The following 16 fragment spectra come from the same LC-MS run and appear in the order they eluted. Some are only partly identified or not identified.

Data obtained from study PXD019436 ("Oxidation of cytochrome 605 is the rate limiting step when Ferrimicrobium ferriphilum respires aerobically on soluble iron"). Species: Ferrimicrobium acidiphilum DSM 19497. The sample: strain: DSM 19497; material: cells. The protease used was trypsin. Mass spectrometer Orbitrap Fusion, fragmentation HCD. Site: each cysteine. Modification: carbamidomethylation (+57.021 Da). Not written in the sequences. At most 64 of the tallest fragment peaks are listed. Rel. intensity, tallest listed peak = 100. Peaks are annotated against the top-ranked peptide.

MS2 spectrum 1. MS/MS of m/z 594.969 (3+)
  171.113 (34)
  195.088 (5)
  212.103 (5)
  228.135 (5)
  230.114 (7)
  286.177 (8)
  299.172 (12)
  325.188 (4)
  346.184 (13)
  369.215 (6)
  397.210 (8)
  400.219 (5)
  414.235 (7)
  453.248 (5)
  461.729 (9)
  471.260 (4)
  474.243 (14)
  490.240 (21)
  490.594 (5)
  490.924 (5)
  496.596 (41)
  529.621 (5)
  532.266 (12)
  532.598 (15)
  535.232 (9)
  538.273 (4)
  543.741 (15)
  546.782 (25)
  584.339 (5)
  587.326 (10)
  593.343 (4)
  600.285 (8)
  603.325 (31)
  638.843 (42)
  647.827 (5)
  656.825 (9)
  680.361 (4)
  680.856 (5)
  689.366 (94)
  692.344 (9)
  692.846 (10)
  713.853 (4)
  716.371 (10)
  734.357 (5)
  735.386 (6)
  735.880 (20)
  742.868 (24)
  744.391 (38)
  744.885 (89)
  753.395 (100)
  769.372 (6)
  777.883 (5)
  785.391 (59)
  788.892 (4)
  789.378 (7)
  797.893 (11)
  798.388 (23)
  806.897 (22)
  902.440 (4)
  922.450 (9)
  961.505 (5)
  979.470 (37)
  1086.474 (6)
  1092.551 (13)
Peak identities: 346.184 y3 | 474.243 y4 | 587.326 y5 | 716.371 y6 | 1086.474 y9 | 543.741 y9 2+ | 600.285 y10 2+ | 656.825 y11 2+ | 692.344 y12 2+ | 742.868 y13 2+ | 806.897 y14 2+ | 171.113 b2 | 299.172 b3 | 400.219 b4 | 471.260 b5 | 584.339 b6 | 535.232 y9-NH3 2+ | 734.357 y13-NH3 2+ | 797.893 y14-H2O 2+ | 798.388 y14-NH3 2+ | 453.248 b5-H2O | 286.177 internal TAL | 414.235 internal QTAL | 692.846 y12 2+ 13C
Likeliest peptide: AVQTALIGH(+15.99)CELQGNR (75%)

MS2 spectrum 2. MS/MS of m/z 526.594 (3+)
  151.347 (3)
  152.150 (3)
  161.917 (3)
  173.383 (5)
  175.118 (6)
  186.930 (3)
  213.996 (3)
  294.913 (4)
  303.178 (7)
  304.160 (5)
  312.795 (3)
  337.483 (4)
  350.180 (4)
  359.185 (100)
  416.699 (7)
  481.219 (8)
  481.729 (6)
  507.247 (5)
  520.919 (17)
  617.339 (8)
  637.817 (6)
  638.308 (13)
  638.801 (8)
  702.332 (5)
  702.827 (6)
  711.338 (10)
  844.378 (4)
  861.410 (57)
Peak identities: 175.118 y1 | 303.178 y2 | 359.185 y5 2+ | 416.699 y6 2+ | 481.219 y7 2+ | 711.338 y11 2+ | 617.339 b5 | 861.410 b7 | 638.308 b10 2+ | 702.332 b11 2+ | 350.180 y5-H2O 2+ | 702.827 y11-NH3 2+ | 844.378 b7-NH3 | 520.919 p-NH3 3+
Likeliest peptide: RAFLEEN(+0.98)Q(+0.98)REQR (55%); else RAFLEEN(+0.98)QREQ(+0.98)R (45%)
The fragments leave the site open.

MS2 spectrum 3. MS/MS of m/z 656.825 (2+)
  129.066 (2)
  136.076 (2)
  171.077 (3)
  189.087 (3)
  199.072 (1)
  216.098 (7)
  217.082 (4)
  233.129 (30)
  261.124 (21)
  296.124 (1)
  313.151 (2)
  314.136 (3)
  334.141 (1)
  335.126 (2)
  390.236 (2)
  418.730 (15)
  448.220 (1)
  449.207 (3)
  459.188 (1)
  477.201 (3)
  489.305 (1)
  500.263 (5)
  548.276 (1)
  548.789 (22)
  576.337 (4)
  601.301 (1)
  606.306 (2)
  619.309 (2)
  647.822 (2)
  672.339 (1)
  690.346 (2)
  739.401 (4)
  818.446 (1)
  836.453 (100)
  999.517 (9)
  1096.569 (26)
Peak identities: 390.236 y4 | 489.305 y5 | 576.337 y6 | 739.401 y7 | 836.453 y8 | 418.730 y8 2+ | 999.517 y9 | 500.263 y9 2+ | 1096.569 y10 | 548.789 y10 2+ | 606.306 y11 2+ | 217.082 b2 | 314.136 b3 | 477.201 b4 | 818.446 y8-H2O | 199.072 b2-H2O | 296.124 b3-H2O | 459.188 b4-H2O | 189.087 a2 | 449.207 a4 | 647.822 p-H2O 2+ | 233.129 internal PY-CO | 261.124 internal PY | 548.276 internal PYSVT | 619.309 internal PYSVTA | 136.076 Imm-Y
Likeliest peptide: TN(+0.98)PYPYSVTAAK (99%)
Calculated monoisotopic mass: 1311.6347 Da | Residues whose order the peaks leave open: T9-K12

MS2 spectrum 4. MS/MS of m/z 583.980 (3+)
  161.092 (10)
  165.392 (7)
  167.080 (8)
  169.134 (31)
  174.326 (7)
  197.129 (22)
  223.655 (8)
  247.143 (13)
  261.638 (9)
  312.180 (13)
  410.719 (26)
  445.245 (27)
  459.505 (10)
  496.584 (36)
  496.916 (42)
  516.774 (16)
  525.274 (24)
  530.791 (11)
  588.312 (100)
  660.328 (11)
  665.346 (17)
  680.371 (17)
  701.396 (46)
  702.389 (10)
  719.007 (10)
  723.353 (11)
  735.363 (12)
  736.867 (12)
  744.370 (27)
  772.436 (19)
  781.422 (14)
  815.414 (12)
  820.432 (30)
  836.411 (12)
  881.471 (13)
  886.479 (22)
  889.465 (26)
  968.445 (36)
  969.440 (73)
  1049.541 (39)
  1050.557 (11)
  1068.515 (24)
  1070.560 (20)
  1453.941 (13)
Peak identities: 588.312 y5 | 701.396 y6 | 772.436 y7 | 886.479 y8 | 1070.560 y10 | 781.422 y14 2+ | 680.371 b6 | 1049.541 b10 | 525.274 b10 2+ | 723.353 b14-NH3 2+ | 161.092 a2
Likeliest peptide: TSLLHQPSNAINDALR (90%)
Calculated monoisotopic mass: 1748.9169 Da | Residues whose order the peaks leave open: T1-S2, L3-Q6, P7-S8, N12-R16

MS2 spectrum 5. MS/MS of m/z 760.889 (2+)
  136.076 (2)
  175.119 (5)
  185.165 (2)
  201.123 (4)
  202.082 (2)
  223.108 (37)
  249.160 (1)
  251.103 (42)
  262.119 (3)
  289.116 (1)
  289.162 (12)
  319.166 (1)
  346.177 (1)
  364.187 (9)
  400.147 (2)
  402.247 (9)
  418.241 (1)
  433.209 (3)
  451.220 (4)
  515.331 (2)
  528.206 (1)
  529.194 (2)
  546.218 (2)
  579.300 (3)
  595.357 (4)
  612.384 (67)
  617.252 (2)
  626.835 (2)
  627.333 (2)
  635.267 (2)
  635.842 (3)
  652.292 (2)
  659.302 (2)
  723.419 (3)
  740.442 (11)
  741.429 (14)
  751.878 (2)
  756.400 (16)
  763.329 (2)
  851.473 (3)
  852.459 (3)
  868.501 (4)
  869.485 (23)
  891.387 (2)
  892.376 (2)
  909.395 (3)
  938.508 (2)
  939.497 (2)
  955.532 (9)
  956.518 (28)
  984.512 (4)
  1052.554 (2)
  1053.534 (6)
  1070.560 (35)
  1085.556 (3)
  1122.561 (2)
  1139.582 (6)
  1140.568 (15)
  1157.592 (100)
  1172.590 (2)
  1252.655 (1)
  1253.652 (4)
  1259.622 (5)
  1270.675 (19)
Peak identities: 175.119 y1 | 289.162 y2 | 402.247 y3 | 515.331 y4 | 612.384 y5 | 741.429 y6 | 869.485 y7 | 956.518 y8 | 1070.560 y9 | 1157.592 y10 | 579.300 y10 2+ | 1270.675 y11 | 635.842 y11 2+ | 251.103 b2 | 364.187 b3 | 451.220 b4 | 652.292 b6 | 909.395 b8 | 595.357 y5-NH3 | 852.459 y7-NH3 | 938.508 y8-H2O | 939.497 y8-NH3 | 1052.554 y9-H2O | 1053.534 y9-NH3 | 1139.582 y10-H2O | 1140.568 y10-NH3 | 1252.655 y11-H2O | 1253.652 y11-NH3 | 626.835 y11-H2O 2+ | 627.333 y11-NH3 2+ | 346.177 b3-H2O | 433.209 b4-H2O | 635.267 b6-NH3 | 763.329 b7-NH3 | 891.387 b8-H2O | 892.376 b8-NH3 | 223.108 a2 | 751.878 p-H2O 2+ | 201.123 internal IS | 202.082 internal SN | 289.116 internal SNS | 136.076 Imm-Y
Likeliest peptide: SYISNSQQ(+0.98)PLLNR (65%); else SYISNSQ(+0.98)QPLLNR (35%)
The fragments leave the site open.

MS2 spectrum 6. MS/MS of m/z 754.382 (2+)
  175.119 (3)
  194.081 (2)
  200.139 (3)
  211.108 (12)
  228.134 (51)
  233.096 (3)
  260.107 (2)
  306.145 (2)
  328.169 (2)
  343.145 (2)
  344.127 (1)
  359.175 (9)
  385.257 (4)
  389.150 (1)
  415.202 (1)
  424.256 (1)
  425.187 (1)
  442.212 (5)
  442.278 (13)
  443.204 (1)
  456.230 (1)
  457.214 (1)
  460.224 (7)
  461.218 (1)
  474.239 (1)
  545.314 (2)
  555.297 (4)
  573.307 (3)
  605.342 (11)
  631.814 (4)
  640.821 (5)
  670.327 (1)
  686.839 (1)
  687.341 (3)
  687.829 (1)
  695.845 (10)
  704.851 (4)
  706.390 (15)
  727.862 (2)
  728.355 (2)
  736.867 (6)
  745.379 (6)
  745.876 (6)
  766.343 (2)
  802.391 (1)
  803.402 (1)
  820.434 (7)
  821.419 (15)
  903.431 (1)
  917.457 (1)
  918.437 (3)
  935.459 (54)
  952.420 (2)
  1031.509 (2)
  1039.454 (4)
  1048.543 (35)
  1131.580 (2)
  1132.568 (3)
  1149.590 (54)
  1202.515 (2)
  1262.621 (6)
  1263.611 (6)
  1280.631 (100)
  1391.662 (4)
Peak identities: 175.119 y1 | 385.257 y3 | 442.278 y4 | 605.342 y5 | 706.390 y6 | 821.419 y7 | 935.459 y8 | 1048.543 y9 | 1149.590 y10 | 1280.631 y11 | 640.821 y11 2+ | 704.851 y12 2+ | 228.134 b2 | 359.175 b3 | 460.224 b4 | 573.307 b5 | 903.431 b8 | 803.402 y7-H2O | 917.457 y8-H2O | 918.437 y8-NH3 | 1031.509 y9-NH3 | 1131.580 y10-H2O | 1132.568 y10-NH3 | 1262.621 y11-H2O | 1263.611 y11-NH3 | 631.814 y11-H2O 2+ | 1391.662 y12-NH3 | 695.845 y12-H2O 2+ | 211.108 b2-NH3 | 442.212 b4-H2O | 555.297 b5-H2O | 670.327 b6-NH3 | 200.139 a2 | 545.314 a5 | 745.379 p-H2O 2+ | 745.876 p-NH3 2+ | 233.096 internal MT | 260.107 internal QM | 474.239 internal QMTL
Likeliest peptide: VQMTLNN(+0.98)TYGPLR (95%); else VQMTLN(+0.98)NTYGPLR (5%)
The fragments leave the site open.
Calculated monoisotopic mass: 1506.7501 Da | Residues whose order the peaks leave open: P11-L12

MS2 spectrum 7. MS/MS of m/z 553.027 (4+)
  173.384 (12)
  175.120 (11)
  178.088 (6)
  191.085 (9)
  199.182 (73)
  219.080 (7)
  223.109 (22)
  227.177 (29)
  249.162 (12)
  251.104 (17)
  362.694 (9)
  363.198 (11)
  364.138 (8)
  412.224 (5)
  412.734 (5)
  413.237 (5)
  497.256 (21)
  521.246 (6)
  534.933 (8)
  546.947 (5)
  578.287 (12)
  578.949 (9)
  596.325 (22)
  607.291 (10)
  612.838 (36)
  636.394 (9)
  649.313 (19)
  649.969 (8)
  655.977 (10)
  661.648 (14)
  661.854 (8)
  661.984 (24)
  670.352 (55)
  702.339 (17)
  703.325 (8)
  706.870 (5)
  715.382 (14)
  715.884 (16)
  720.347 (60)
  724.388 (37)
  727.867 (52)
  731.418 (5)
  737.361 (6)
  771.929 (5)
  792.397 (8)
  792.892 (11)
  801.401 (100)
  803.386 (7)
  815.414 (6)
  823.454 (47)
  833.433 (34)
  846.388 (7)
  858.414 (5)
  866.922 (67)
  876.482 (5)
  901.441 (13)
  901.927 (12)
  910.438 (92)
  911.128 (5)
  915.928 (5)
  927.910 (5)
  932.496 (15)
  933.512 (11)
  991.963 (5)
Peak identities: 636.394 y5 | 612.838 y10 2+ | 670.352 y11 2+ | 727.867 y12 2+ | 801.401 y13 2+ | 866.922 y14 2+ | 578.287 y14 3+ | 910.438 y15 2+ | 607.291 y15 3+ | 991.963 y16 2+ | 661.648 y16 3+ | 227.177 b2 | 792.397 y13-H2O 2+ | 792.892 y13-NH3 2+ | 858.414 y14-NH3 2+ | 901.441 y15-H2O 2+ | 901.927 y15-NH3 2+ | 199.182 a2 | 191.085 internal SM-CO | 219.080 internal SM | 223.109 internal YS-CO | 251.104 internal YS | 661.984 y16 3+ 13C
Likeliest peptide: ILYSMFDN(+0.98)GYRPDRPHVK (90%)
Calculated monoisotopic mass: 2208.0786 Da | Residues whose order the peaks leave open: G9-D13, R14-K18

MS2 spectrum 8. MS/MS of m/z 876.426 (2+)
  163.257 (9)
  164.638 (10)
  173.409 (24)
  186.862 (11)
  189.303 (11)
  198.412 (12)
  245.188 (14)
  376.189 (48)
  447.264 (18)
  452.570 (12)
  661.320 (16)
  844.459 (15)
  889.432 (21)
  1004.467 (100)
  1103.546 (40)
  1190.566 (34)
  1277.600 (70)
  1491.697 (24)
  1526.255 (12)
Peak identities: 661.320 y6 | 889.432 y8 | 1004.467 y9 | 1103.546 y10 | 1190.566 y11 | 1277.600 y12 | 1491.697 y14 | 376.189 b3
Likeliest peptide: IFDVSSVN(+0.98)Q(+0.98)VGSDQVR (95%)
Calculated monoisotopic mass: 1750.8374 Da | Residues whose order the peaks leave open: I1-F2, Q9-V10, G11-R16

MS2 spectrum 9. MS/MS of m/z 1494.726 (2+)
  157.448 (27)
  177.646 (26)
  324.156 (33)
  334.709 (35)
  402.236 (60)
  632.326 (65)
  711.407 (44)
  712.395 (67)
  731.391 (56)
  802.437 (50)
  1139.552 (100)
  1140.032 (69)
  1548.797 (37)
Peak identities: 402.236 y4 | 632.326 y6 | 731.391 y7 | 802.437 y8 | 711.407 b7
Likeliest peptide: LLEQAGVPSSN(+0.98)ANSATCATELAAVQ(+0.98)TPTGK (20%); else LLEQAGVPSSNAN(+0.98)SATCATELAAVQ(+0.98)TPTGK (20%); else LLEQ(+0.98)AGVPSSNANSATCATELAAVQ(+0.98)TPTGK (10%)
The fragments leave the site open.

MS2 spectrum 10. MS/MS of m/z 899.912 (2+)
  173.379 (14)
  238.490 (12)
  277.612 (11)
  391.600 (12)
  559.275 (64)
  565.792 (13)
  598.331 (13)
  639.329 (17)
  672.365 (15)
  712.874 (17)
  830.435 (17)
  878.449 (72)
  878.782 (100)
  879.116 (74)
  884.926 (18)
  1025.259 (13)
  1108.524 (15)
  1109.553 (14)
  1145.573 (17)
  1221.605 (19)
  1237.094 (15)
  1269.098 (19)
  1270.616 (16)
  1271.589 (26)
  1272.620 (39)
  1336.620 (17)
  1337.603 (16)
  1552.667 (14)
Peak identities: 598.331 b6 | 1108.524 b10 | 1221.605 b11 | 1336.620 b12 | 1272.620 b12-CH4SO
Likeliest peptide: ARDIAADM(+15.99)TFLDLEDS (80%)

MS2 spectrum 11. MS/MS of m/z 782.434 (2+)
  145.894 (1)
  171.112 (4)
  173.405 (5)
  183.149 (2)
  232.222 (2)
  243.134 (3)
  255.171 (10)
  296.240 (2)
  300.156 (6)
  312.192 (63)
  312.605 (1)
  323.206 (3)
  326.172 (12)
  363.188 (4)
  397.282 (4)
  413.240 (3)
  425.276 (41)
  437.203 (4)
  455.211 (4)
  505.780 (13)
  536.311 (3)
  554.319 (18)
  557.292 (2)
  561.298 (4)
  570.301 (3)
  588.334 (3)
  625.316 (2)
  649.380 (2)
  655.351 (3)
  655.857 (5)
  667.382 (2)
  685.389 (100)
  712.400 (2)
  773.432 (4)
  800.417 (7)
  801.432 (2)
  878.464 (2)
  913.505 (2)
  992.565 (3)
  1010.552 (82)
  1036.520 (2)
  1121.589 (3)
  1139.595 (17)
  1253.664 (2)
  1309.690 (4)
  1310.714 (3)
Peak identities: 363.188 y3 | 588.334 y5 | 685.389 y6 | 800.417 y7 | 913.505 y8 | 1010.552 y9 | 505.780 y9 2+ | 1139.595 y10 | 570.301 y10 2+ | 1309.690 y12 | 655.351 y12 2+ | 255.171 b2 | 312.192 b3 | 425.276 b4 | 554.319 b5 | 667.382 y6-H2O | 1121.589 y10-H2O | 561.298 y10-H2O 2+ | 536.311 b5-H2O | 397.282 a4 | 773.432 p-H2O 2+ | 171.112 internal LG | 243.134 internal LE | 300.156 internal GLE | 323.206 internal PPK | 326.172 internal PID | 413.240 internal LGLE | 455.211 internal EPID
Likeliest peptide: (+27.99)-LLGLEPIDPPKSEK (90%)
Calculated monoisotopic mass: 1562.8556 Da | Residues whose order the peaks leave open: L1-L2, P10-K11, S12-K14

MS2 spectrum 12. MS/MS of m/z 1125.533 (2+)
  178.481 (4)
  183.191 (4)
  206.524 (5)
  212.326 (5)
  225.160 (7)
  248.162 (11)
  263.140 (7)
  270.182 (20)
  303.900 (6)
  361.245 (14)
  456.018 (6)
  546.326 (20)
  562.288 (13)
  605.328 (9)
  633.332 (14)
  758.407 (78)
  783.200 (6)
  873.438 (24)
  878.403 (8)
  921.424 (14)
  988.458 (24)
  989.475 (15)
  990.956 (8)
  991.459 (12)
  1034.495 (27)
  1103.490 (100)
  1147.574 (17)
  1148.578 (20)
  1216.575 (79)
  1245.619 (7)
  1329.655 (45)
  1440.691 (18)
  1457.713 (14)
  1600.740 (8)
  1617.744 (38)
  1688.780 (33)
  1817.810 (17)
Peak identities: 248.162 y2 | 361.245 y3 | 546.326 y5 | 758.407 y7 | 873.438 y8 | 988.458 y9 | 1103.490 y10 | 1216.575 y11 | 1329.655 y12 | 1457.713 y13 | 1617.744 y14 | 1688.780 y15 | 1817.810 y16 | 990.956 y17 2+ | 270.182 b3 | 562.288 b5 | 633.332 b6 | 921.424 b8 | 1034.495 b9 | 1147.574 b10 | 1440.691 y13-NH3 | 1600.740 y14-NH3 | 605.328 a6 | 263.140 internal VY | 991.459 y17 2+ 13C | 1148.578 b10 13C
Likeliest peptide: GLVYQ(+0.98)ACQLIDDDPDGQLTK (98%)
Calculated monoisotopic mass: 2249.0522 Da | Residues whose order the peaks leave open: G1-V3, P14-D15, G16-Q17, T19-K20

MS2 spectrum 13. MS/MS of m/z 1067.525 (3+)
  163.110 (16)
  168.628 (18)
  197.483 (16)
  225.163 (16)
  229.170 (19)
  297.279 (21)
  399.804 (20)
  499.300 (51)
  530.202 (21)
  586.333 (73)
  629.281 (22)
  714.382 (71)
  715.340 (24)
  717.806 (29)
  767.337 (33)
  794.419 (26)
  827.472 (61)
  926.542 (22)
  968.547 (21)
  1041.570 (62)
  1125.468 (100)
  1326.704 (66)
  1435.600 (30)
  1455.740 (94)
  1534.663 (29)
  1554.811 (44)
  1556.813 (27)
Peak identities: 499.300 y4 | 586.333 y5 | 714.382 y6 | 827.472 y7 | 926.542 y8 | 1041.570 y9 | 1326.704 y12 | 1455.740 y13 | 1554.811 y14
Likeliest peptide: EAVEDAVQENYEGVIVEN(+0.98)GLDVIQSPNLR (85%)
Calculated monoisotopic mass: 3199.5521 Da | Residues whose order the peaks leave open: E1-I15, N18-L20, P26-R29

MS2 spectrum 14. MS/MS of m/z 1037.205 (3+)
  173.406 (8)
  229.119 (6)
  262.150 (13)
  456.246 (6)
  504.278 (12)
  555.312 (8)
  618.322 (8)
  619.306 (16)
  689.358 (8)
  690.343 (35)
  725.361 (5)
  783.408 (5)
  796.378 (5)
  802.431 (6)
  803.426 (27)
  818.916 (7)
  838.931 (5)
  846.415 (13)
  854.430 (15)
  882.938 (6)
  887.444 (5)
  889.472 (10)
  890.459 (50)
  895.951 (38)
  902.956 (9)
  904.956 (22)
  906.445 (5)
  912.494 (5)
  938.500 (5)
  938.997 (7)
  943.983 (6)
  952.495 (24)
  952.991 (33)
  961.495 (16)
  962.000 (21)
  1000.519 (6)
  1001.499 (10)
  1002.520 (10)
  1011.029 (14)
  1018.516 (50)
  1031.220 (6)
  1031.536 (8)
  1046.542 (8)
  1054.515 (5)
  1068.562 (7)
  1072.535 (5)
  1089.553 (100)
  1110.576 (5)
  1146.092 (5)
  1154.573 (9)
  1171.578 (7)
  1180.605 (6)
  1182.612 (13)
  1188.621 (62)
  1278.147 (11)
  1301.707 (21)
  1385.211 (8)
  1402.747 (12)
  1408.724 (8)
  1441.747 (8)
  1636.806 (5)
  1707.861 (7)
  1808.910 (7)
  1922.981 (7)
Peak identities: 262.150 y2 | 504.278 y4 | 619.306 y5 | 690.343 y6 | 803.426 y7 | 890.459 y8 | 1018.516 y9 | 1089.553 y10 | 1188.621 y11 | 1301.707 y12 | 1402.747 y13 | 1278.147 y23 2+ | 229.119 b2 | 456.246 b4 | 555.312 b5 | 1068.562 b9 | 1182.612 b10 | 1408.724 b12 | 1636.806 b14 | 818.916 b14 2+ | 1707.861 b15 | 854.430 b15 2+ | 1808.910 b16 | 904.956 b16 2+ | 961.495 b17 2+ | 1011.029 b18 2+ | 1046.542 b19 2+ | 1110.576 b20 2+ | 1001.499 y9-NH3 | 1072.535 y10-NH3 | 796.378 b7-NH3 | 895.951 b16-H2O 2+ | 952.495 b17-H2O 2+ | 952.991 b17-NH3 2+ | 1002.520 b18-NH3 2+ | 1031.536 p-NH3 3+ | 962.000 b17 2+ 13C
Likeliest peptide: VQ(+0.98)LNVEEVRNPELDATLVAQSIADQ(+0.98)ISR (75%); else VQLN(+0.98)VEEVRNPELDATLVAQSIADQ(+0.98)ISR (20%)
The fragments leave the site open.

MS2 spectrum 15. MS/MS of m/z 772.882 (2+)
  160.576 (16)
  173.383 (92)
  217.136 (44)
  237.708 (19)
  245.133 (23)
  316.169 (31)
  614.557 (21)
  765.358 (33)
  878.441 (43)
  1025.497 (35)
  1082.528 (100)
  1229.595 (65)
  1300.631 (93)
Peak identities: 765.358 y6 | 878.441 y7 | 1025.497 y8 | 1082.528 y9 | 1229.595 y10 | 1300.631 y11 | 245.133 b2 | 316.169 b3 | 217.136 a2
Likeliest peptide: MIAFGFLDSW(+31.99)LGR (80%)

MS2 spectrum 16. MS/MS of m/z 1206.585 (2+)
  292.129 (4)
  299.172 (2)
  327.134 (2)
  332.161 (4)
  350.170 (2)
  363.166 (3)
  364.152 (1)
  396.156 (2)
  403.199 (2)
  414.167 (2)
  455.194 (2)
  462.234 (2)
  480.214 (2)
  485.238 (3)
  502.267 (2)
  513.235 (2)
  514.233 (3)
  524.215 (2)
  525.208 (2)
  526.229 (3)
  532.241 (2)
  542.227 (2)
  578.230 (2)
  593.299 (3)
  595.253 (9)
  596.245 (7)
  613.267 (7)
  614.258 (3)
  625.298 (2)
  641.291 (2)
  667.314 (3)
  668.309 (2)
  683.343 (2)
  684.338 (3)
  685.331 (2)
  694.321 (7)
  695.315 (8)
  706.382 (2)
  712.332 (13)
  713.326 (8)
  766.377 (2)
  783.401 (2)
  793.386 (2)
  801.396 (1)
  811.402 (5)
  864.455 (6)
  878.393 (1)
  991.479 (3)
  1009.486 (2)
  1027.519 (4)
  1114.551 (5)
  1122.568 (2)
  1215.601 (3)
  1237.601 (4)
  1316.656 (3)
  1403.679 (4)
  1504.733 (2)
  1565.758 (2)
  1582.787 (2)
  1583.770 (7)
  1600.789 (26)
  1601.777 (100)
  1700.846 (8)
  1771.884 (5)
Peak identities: 480.214 y4 | 593.299 y5 | 706.382 y6 | 864.455 y8 | 1027.519 y9 | 1114.551 y10 | 1215.601 y11 | 1316.656 y12 | 1403.679 y13 | 1504.733 y14 | 1601.777 y15 | 801.396 y15 2+ | 1700.846 y16 | 1771.884 y17 | 350.170 b3 | 513.235 b4 | 641.291 b5 | 712.332 b6 | 811.402 b7 | 1583.770 y15-H2O | 332.161 b3-H2O | 694.321 b6-H2O | 695.315 b6-NH3 | 793.386 b7-H2O | 485.238 a4 | 684.338 a6 | 783.401 a7 | 292.129 internal YQ | 299.172 internal QAV | 327.134 internal YY | 363.166 internal YQA | 396.156 internal SYY-H2O | 414.167 internal SYY | 455.194 internal YYQ | 462.234 internal YQAV | 526.229 internal YYQA | 542.227 internal SYYQ
Likeliest peptide: VSYYQAVPTSTTSYGTIIN(+0.98)SMK (90%)
Calculated monoisotopic mass: 2411.1566 Da | Residues whose order the peaks leave open: V1-Y3, G15-T16, N19-K22